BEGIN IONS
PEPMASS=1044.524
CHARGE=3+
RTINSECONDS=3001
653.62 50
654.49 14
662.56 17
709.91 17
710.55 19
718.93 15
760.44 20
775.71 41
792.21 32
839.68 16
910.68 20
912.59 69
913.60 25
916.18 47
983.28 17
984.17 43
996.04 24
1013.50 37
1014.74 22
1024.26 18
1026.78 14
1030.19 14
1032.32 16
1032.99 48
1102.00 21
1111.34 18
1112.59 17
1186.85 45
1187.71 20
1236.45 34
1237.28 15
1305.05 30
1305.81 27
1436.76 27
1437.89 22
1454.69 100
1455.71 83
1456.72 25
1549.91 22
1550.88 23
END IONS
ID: ALSDHHVYLEGTLLKPNMVTPGHAC[Propionamide]TQK
Estimated confidence: 0.35
Lower-ranked matches: none of these (0.65)
Precursor neutral mass: 3130.550 Da
Fragment annotation: 662.56 -> b(12)++ | 718.93 -> b(13)++ | 760.44 -> b(7) | 775.71 -> b(14)++ | 792.21 -> y(14)++ or b(22)+++ | 839.68 -> b(15)++ or y(15)-H2O++ | 912.59 -> y(8) | 913.60 -> y(8) M+1 | 916.18 -> y(24)+++ | 984.17 -> y(18)++ | 996.04 -> b(27)+++ | 1013.50 -> y(9) | 1112.59 -> y(10) | 1186.85 -> y(21)++ | 1236.45 -> y(22)++ | 1305.05 -> y(23)++ | 1436.76 -> b(13) | 1437.89 -> b(13) M+1 | 1454.69 -> y(13) | 1455.71 -> y(13) M+1 | 1549.91 -> b(14) | 1550.88 -> b(14) M+1

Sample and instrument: The biological source of the sample is Mus musculus. Sample conditions: run type: fraction series; material: brain; extract: whole proteome, in-gel tryptic digest; fraction: 9. Peptides were produced with trypsin as the protease. The measurements used LTQ Orbitrap as the mass spectrometer and CID for fragmentation. Fragment masses are of low resolution, good to about 0.5 m/z.